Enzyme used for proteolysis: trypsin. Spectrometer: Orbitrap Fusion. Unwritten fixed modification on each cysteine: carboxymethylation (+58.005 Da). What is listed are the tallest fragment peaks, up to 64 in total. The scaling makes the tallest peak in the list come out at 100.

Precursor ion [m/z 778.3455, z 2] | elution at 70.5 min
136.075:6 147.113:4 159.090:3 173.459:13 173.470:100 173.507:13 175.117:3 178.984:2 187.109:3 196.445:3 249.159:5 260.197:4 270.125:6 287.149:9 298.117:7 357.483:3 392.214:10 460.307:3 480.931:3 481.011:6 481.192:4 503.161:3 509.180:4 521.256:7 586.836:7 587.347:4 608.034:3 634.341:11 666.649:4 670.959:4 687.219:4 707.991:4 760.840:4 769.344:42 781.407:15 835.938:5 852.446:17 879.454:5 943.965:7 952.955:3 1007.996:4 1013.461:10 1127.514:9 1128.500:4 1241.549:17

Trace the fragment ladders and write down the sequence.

The precursor has m/z 778.3455 and charge 2+, which gives a neutral mass of 1554.676 Da.

Start at 19.018 (water plus a proton) and follow the y series from the C-terminus:
y1 147.113: +128.095 = K
y? 392.214: +245.101 = a mass that would fit M + N
y? 521.256: +129.042 = E
y? 634.341: +113.085 = L/I
y? 781.407: +147.066 = F
y? 852.446: +71.039 = A
y? 1013.461: +161.015 = C(+58.01)
y? 1127.514: +114.053 = N
y? 1241.549: +114.035 = N
From the end of the y ladder to the whole peptide (MH+): 314.13 = a mass that would fit Q + W

So far the sequence reads (314.13 Da)NNCAFLE(245.101 Da)K, with masses in place of the unread parts. L = Leu or Ile.

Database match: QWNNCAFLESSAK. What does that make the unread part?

QW weighs 314.138, for the gap of 314.13.
SSA weighs 245.101, for the gap of 245.101.
Calculated mass 1554.677 Da; observed 1554.676 Da.

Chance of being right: 0.99
Annotated peaks:
147.113  y1
392.214  y4
521.256  y5
634.341  y6
781.407  y7
852.446  y8
1013.461  y9
1127.514  y10
1241.549  y11
298.117  b2-NH3
687.219  b5-NH3
287.149  a2
769.344  precursor-H2O++
159.090  imm. W